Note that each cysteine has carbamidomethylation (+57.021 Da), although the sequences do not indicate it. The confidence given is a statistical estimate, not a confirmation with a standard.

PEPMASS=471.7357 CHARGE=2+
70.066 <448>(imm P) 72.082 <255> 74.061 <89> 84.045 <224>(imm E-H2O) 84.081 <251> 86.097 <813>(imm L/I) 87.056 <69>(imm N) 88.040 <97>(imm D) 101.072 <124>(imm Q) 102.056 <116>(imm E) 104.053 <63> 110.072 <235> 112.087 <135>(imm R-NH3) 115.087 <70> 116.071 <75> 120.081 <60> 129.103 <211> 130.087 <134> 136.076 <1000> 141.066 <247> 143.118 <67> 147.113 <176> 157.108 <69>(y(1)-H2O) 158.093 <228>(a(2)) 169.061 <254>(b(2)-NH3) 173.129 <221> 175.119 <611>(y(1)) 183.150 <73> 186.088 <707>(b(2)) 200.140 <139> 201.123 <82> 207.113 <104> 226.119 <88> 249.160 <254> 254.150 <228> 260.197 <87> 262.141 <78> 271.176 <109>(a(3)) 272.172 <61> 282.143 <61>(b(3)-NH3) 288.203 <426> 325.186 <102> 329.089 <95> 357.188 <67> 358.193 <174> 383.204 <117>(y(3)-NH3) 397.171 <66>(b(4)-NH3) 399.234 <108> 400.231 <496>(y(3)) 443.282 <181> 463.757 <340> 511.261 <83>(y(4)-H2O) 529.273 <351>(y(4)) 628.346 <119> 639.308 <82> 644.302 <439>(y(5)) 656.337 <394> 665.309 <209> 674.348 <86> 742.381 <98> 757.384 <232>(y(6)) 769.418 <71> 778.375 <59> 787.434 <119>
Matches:
#1 ANLDEPQR [0.99]
Modified residues: none
Molecular formula: C38H63N13O15
Monoisotopic mass: 941.4567 Da
Precursor error: +0.2 ppm
Matched intensity: 45%
Bond coverage: 5 of 7
Stretches of unproven order: A1-N2, P6-Q7
Likely co-fragmented peptide: RIEQELR [z=2] - y(2) 288.203, b(3) 399.234, b(5) 656.337, y(5) 674.348, b(6) 769.418, y(6) 787.434

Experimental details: Protein cleavage by trypsin. The peptide ions were fragmented by HCD.